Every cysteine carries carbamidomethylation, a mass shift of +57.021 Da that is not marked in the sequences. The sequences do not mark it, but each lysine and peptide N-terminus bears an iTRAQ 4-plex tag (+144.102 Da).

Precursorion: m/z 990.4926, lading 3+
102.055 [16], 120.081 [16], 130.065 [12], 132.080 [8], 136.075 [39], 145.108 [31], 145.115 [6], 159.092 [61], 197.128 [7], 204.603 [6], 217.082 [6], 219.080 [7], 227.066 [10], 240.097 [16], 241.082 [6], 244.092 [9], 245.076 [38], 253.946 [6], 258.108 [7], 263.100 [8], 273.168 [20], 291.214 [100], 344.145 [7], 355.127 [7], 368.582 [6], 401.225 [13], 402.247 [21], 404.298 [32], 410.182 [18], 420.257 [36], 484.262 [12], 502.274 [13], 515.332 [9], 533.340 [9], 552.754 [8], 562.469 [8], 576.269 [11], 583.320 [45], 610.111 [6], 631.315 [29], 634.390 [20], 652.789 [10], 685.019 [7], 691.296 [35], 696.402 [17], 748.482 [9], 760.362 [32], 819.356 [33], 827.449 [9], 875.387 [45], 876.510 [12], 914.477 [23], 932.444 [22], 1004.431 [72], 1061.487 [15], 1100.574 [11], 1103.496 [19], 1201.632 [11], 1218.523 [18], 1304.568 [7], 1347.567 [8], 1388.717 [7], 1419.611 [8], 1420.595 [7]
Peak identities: 291.214 y1 +K, 404.298 y2 +L, 533.340 y3 +E, 634.390 y4 +T, 876.510 y6 +EL, 576.269 b3 +HMY, 691.296 b4 +D, 819.356 b5 +Q, 410.182 b5(2+), 932.444 b6 +L, 1061.487 b7 +E, 1304.568 b9 +QD, 652.789 b9(2+), 515.332 y3-H2O, 1388.717 y10-NH3, 1103.496 b16-NH3(2+), 102.055 imm. E, 120.081 imm. F, 136.075 imm. Y, 145.108 whole tag
Ranking:
* HMYDQLEQDFLLCQQELTELK: confident
PTMs: only the fixed ones
Monoisotopic mass: 2968.4554 Da
Cleavages seen: 11 of 20
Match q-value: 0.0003
Source protein: Coiled-coil domain-containing protein 136 (Ccdc136, Q3TVA9)
Measured neutral mass: 2968.456 Da
Order taken from the database: H1-Y3, Q8-D9, F10-Q15, E16-L17

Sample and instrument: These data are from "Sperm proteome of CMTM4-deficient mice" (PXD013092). Sample organism: Mus musculus. Conditions of this sample: material: sperm; itraq mix: Cmtm4 knockout and wild type. Proteolytic enzyme: trypsin. Acquisition instrument: Q Exactive.